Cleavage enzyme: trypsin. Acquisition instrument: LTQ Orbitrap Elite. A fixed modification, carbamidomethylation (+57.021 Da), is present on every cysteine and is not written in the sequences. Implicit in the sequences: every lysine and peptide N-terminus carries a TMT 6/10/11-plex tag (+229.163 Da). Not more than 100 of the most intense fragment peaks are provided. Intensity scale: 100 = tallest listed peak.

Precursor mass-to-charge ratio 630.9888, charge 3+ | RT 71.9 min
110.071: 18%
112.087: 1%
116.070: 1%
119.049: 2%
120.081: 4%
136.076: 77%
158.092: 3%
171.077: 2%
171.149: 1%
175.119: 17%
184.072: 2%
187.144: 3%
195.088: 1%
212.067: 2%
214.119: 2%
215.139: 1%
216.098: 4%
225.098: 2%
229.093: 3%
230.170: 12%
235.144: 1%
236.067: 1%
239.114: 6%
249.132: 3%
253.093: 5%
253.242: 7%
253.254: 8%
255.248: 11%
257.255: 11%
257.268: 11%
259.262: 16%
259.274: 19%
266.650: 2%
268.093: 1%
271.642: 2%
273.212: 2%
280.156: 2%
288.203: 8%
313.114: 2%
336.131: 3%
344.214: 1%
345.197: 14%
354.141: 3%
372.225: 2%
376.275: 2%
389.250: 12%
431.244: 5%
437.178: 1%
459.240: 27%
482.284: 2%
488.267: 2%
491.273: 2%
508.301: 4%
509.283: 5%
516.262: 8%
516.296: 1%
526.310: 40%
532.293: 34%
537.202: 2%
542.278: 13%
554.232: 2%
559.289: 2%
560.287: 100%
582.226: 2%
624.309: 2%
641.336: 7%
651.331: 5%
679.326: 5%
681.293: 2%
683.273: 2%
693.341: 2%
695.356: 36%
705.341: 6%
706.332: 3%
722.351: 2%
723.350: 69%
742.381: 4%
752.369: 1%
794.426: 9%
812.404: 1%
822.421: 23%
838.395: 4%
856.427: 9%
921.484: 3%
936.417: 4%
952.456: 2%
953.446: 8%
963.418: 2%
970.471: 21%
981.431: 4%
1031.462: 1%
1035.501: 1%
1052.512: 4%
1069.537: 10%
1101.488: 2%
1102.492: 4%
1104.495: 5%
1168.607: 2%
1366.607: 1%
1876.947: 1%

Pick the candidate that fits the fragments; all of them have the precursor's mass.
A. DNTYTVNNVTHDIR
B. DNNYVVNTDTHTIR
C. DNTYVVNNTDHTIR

(C)

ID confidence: 99%
Peak labels: 110.071 -> immonium H; 112.087 -> immonium R-NH3; 136.076 -> immonium Y; 158.092 -> y1-NH3; 175.119 -> y1; 187.144 -> internal TI-CO; 214.119 -> internal VN; 215.139 -> internal TI; 216.098 -> internal NT; 225.098 -> internal DH-CO; 229.093 -> internal NN; 230.170 -> intact tag; 239.114 -> internal HT; 253.093 -> internal DH; 288.203 -> y2; 336.131 -> internal TDH-H2O; 345.197 -> b1; 354.141 -> internal TDH; 372.225 -> y3-NH3; 389.250 -> y3; 431.244 -> a2; 459.240 -> b2; 508.301 -> y4-H2O; 509.283 -> y4-NH3; 516.262 -> y13³⁺; 526.310 -> y4; 532.293 -> a3; 542.278 -> b3-H2O; 560.287 -> b3; 624.309 -> y5-NH3; 641.336 -> y5; 695.356 -> a4; 705.341 -> b4-H2O; 723.350 -> b4; 742.381 -> y6; 794.426 -> a5; 822.421 -> b5; 856.427 -> y7; 921.484 -> b6; 952.456 -> y8-H2O; 953.446 -> y8-NH3; 970.471 -> y8; 1052.512 -> y9-NH3; 1069.537 -> y9; 1168.607 -> y10